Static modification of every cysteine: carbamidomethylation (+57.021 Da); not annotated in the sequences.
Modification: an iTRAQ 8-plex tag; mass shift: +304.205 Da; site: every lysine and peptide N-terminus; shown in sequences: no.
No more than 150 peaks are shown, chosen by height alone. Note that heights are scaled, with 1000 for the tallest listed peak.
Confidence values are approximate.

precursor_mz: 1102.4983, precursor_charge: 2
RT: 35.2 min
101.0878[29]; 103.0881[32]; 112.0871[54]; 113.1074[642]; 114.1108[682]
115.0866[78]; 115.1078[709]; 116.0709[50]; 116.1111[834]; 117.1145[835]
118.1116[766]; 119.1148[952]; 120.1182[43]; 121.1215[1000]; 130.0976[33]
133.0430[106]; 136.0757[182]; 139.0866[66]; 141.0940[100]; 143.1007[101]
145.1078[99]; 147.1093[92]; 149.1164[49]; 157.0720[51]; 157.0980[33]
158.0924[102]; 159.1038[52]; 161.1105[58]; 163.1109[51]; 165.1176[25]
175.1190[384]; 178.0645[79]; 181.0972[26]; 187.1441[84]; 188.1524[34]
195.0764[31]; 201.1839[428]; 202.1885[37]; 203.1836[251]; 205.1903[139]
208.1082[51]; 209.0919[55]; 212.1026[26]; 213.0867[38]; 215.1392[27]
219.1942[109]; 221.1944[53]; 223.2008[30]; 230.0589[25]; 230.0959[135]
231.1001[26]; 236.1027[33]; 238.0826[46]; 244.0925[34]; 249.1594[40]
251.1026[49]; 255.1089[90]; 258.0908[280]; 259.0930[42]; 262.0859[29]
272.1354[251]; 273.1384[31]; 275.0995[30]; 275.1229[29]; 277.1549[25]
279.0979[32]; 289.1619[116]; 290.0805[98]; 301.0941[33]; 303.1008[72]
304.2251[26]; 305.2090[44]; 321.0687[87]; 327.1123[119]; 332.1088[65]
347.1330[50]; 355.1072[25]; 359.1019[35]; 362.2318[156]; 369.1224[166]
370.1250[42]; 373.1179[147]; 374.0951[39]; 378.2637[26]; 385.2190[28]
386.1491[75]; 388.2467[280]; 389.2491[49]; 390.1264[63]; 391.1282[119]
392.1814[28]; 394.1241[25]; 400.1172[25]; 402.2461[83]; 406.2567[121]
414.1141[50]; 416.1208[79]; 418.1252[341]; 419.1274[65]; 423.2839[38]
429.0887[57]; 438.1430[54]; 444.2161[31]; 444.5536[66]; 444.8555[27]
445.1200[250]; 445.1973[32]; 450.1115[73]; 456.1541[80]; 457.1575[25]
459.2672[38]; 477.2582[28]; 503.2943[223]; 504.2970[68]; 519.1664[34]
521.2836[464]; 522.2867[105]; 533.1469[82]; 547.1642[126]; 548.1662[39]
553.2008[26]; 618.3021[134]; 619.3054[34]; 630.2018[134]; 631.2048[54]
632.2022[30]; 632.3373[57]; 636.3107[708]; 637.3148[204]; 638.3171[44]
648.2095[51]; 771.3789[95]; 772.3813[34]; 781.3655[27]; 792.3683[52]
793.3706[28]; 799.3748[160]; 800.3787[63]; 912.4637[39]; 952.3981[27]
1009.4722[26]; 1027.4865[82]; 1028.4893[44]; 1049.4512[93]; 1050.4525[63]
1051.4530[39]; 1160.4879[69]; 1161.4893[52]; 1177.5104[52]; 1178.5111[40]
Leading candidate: TDDYLDQPCCETINR (99%)
Modifications: only the fixed ones | Mass error: -0.4 ppm | Cleavages seen: 14 of 14 | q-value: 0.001 | Source protein: Rab GDP dissociation inhibitor beta (Gdi2, P50399) | Order not shown by the fragments: none
Assignments:
112.0871,Imm-R-NH3
113.1074,reporter ion
114.1108,reporter ion
115.1078,reporter ion
116.1111,reporter ion
117.1145,reporter ion
118.1116,reporter ion
119.1148,reporter ion
120.1182,reporter ion
121.1215,reporter ion
133.0430,Imm-C(cam)
136.0757,Imm-Y
158.0924,y1-NH3
175.1190,y1
272.1354,y2-NH3
273.1384,y2-NH3 isotope
289.1619,y2
305.2090,whole tag
373.1179,internal CET-H2O
378.2637,a1
385.2190,y3-NH3
386.1491,internal QPC
391.1282,internal CET
392.1814,internal DYL
394.1241,internal DDY
402.2461,y3
406.2567,b1
418.1252,internal PCC
419.1274,internal PCC isotope
450.1115,internal CCE
503.2943,y4
504.2970,y4 isotope
521.2836,b2
522.2867,b2 isotope
547.1642,internal PCCE
548.1662,internal PCCE isotope
618.3021,b3-H2O
619.3054,b3-H2O isotope
632.3373,y5
636.3107,b3
637.3148,b3 isotope
638.3171,b3 2nd isotope
648.2095,internal PCCET
771.3789,a4
772.3813,a4 isotope
781.3655,b4-H2O
792.3683,y6
793.3706,y6 isotope
799.3748,b4
800.3787,b4 isotope
912.4637,b5
952.3981,y7
1009.4722,b6-H2O
1027.4865,b6
1028.4893,b6 isotope
1049.4512,y8
1050.4525,y8 isotope
1051.4530,y8 2nd isotope
1160.4879,y9-NH3
1161.4893,y9-NH3 isotope
1177.5104,y9
1178.5111,y9 isotope

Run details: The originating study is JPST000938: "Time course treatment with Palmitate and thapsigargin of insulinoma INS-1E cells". organism=Rattus rattus. The digestion used trypsin. MS instrument: LTQ Orbitrap Velos | fragmentation: HCD.